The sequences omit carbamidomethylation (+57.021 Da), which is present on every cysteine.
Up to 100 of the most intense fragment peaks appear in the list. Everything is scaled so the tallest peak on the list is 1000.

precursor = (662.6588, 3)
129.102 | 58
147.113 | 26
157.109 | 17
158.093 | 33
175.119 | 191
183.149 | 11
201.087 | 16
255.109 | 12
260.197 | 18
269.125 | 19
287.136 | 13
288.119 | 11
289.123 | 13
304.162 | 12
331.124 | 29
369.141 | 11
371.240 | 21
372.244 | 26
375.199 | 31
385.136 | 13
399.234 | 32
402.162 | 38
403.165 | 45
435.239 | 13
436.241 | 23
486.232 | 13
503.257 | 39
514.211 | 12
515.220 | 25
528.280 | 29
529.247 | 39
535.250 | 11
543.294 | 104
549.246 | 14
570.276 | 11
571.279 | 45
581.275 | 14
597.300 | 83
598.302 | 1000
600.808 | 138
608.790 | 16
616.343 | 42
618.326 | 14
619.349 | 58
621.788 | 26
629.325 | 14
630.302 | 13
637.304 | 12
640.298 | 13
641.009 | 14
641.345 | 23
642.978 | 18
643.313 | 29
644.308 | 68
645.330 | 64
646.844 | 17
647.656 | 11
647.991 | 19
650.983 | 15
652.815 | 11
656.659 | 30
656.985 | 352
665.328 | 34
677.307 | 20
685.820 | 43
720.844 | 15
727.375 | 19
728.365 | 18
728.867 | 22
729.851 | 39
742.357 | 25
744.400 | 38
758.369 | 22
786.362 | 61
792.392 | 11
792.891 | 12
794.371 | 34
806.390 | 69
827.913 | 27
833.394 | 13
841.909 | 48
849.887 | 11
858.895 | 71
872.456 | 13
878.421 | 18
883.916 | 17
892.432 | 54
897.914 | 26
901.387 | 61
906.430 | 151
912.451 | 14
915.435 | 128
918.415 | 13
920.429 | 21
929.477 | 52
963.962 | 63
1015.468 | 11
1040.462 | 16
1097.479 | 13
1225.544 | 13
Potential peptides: {"RLEEEEDRGQQLQAER": "99%"}
Modifications: none
Elemental formula: C79H132N28O32
Share of listed intensity explained: 50%
Backbone bonds with an ion: 15 of 15
Source protein: Myosin-11 (MYH11, P35749)
Position in protein: 930-945
Order taken from the database: none
Marked peaks: 157.109 (y1-H2O), 158.093 (y1-NH3), 175.119 (y1), 201.087 (internal AE), 287.136 (y2-NH3), 304.162 (y2), 371.240 (a3), 375.199 (y3), 399.234 (b3), 486.232 (y4-NH3), 503.257 (y4), 528.280 (b4), 529.247 (b8(2+)), 543.294 (y9(2+)), 549.246 (b9-NH3(2+)), 600.808 (y10(2+)), 616.343 (y5), 621.788 (b10(2+)), 640.298 (b5-NH3), 656.659 (precursor-H2O(3+)), 656.985 (precursor-NH3(3+)), 665.328 (y11(2+)), 677.307 (b11-NH3(2+)), 685.820 (b11(2+)), 720.844 (y12-H2O(2+)), 727.375 (y6-NH3), 729.851 (y12(2+)), 742.357 (b12(2+)), 744.400 (y6), 758.369 (a6), 786.362 (b6), 794.371 (y13(2+)), 806.390 (b13(2+)), 833.394 (b14-NH3(2+)), 841.909 (b14(2+)), 849.887 (y14-H2O(2+)), 858.895 (y14(2+)), 872.456 (y7), 897.914 (b15-NH3(2+)), 901.387 (b7), 906.430 (b15(2+)), 912.451 (y8-NH3), 915.435 (y15(2+)), 929.477 (y8), 1040.462 (b8-NH3), 1097.479 (b9-NH3), 1225.544 (b10-NH3)

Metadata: Sample source (organism): Homo sapiens. Sample details: clinical group: histologically normal; time: fetal; material: gut; extract: basic reversed-phase peptide fractionation; method: basic reversed-phase fractionation, LTQ Orbitrap Elite; fraction: 05. The spectra were recorded with HCD fragmentation.